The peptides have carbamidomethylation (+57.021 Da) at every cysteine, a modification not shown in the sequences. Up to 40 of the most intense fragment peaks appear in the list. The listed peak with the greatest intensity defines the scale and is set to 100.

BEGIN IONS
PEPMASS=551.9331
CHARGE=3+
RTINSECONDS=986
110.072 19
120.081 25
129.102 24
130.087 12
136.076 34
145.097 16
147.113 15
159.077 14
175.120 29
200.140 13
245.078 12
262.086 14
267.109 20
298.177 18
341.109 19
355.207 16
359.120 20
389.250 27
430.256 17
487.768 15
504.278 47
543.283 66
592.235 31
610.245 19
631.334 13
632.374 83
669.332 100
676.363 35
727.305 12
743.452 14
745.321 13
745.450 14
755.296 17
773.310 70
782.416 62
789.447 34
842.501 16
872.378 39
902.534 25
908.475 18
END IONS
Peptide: EHLDDYVIGQEHAK 0.99
Chemical formula: C72H108N20O25; Explained intensity: 44%; Species: Vibrio cholerae; Order not fixed by the main ion series: E1-H2, L3-D5, G9-E11, H12-A13
Marked peaks: 110.072: imm. H, 129.102: y1-H2O, 130.087: y1-NH3, 136.076: imm. Y, 147.113: y1, 200.140: y2-H2O, 267.109: b2, 355.207: y3, 592.235: b5-H2O, 610.245: b5, 669.332: y6, 755.296: b6-H2O, 773.310: b6, 782.416: y7, 872.378: b7

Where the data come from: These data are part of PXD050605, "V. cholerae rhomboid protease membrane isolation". The specimen is from Vibrio cholerae O1 biovar El Tor str. N16961. Cells lysed by French Press, membranes pelleted by ultracentrifugation, SDS-PAGE gel cut into 10 bands, in-gel trypsin digestion, nanoLC-MS/MS on Orbitrap Fusion Lumos, data-dependent acquisition. Sample conditions: strain: N16961; material: membrane fraction; fraction: gel band 10. Cleavage enzyme: trypsin. Instrument = Orbitrap Fusion Lumos.